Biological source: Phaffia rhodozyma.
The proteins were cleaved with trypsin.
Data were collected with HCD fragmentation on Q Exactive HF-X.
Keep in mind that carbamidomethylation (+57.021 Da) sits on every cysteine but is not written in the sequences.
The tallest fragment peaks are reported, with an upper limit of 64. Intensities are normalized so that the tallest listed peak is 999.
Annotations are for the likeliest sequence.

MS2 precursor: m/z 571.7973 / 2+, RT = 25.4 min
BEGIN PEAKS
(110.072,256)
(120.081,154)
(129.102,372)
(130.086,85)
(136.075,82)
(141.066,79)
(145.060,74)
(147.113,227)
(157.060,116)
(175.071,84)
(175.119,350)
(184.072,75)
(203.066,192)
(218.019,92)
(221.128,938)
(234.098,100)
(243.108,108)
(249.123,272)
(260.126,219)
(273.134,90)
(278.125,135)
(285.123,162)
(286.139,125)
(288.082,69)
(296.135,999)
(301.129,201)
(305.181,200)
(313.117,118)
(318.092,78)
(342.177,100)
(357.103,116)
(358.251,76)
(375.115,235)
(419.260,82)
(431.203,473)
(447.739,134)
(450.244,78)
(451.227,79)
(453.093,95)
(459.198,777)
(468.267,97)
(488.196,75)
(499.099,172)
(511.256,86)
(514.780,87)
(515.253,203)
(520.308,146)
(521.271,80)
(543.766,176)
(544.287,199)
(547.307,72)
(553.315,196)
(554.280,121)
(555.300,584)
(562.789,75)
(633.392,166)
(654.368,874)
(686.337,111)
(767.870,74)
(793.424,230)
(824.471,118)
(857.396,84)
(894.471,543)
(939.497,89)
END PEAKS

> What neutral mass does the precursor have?
It comes to 1141.580 Da, via (m/z − 1.00728) × 2.

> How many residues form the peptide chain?
Length: 10 residues.

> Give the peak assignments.
120.081 = imm F | 129.102 = y1-H2O | 130.086 = y1-NH3 | 147.113 = y1 | 221.128 = a2 | 249.123 = b2 | 419.260 = y4 | 447.739 = y8(2+) | 520.308 = y5 | 521.271 = y9(2+) | 562.789 = parent-H2O(2+) | 633.392 = y6 | 793.424 = y7 | 894.471 = y8

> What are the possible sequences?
{"TFTCLTGSKK": "very high, 99%"}

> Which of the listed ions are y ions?
y1, y4, y5, y6, y7, y8 and y9.

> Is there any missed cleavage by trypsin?
Yes: after K9 (1 in all).

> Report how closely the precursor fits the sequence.
With a calculated m/z of 571.7973, the error comes to -0.1 ppm.

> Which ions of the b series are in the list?
b2.